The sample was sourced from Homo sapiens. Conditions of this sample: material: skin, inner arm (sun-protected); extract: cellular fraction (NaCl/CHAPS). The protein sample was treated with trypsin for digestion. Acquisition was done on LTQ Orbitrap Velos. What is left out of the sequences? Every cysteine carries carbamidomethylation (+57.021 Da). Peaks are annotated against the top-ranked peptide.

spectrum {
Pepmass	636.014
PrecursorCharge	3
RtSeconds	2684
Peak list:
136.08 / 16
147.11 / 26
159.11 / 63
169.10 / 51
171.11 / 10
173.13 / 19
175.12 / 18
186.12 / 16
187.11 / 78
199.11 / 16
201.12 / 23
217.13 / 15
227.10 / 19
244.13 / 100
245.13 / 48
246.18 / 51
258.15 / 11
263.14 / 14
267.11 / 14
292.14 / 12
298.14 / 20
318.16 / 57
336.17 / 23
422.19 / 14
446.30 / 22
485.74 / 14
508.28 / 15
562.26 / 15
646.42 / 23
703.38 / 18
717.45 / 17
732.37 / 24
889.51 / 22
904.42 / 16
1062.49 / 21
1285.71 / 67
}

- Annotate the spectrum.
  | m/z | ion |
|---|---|
| 147.11 | y1 |
| 159.11 | a2 |
| 169.10 | b2-H2O |
| 171.11 | AV internal |
| 173.13 | y3++ |
| 187.11 | b2 |
| 199.11 | PT internal |
| 201.12 | SL internal |
| 227.10 | PE internal |
| 246.18 | y2 |
| 298.14 | PEA internal |
| 318.16 | PTH-H2O internal |
| 336.17 | PTH internal |
| 446.30 | y4 |
| 562.26 | PTHPE internal |
| 646.42 | y6 |
| 703.38 | y14-NH3++ |
| 717.45 | y7 |
| 889.51 | y9 |
| 1285.71 | y13 |

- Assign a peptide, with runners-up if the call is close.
  1. VSVPTHPEAVGDASLTVVK (confidence 0.99)

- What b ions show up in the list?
  b2.

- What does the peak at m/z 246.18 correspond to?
  At m/z 246.18: y2, corresponding to the last 2 residues (VK), charge 1+.